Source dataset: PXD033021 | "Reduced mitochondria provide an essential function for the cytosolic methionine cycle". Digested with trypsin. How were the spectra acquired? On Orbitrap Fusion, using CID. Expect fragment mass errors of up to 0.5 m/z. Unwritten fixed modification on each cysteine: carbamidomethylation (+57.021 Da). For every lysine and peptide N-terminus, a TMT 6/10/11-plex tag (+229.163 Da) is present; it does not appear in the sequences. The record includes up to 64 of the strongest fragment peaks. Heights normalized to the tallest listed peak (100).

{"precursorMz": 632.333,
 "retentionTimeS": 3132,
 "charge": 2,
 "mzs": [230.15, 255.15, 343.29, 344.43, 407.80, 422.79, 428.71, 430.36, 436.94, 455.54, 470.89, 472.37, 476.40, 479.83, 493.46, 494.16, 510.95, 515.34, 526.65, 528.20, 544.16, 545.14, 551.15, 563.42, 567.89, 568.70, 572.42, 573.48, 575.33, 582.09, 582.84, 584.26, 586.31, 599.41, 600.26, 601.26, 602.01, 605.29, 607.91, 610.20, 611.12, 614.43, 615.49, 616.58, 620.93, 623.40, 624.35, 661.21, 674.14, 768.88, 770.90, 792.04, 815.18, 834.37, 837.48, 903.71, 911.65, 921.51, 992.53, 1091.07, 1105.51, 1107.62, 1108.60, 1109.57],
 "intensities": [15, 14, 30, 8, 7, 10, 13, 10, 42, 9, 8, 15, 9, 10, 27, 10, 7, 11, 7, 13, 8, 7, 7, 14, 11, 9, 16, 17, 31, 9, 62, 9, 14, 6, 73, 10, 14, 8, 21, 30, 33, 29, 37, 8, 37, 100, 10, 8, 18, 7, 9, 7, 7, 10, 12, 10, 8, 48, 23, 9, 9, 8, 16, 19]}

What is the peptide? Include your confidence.
SLCTTEAPR, probability 99%

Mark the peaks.
343.29 = y3 | 430.36 = b2 | 472.37 = y4 | 572.42 = b3-18 | 573.48 = y5 | 623.40 = precursor-18^2+ | 834.37 = y7 | 921.51 = b6 | 992.53 = b7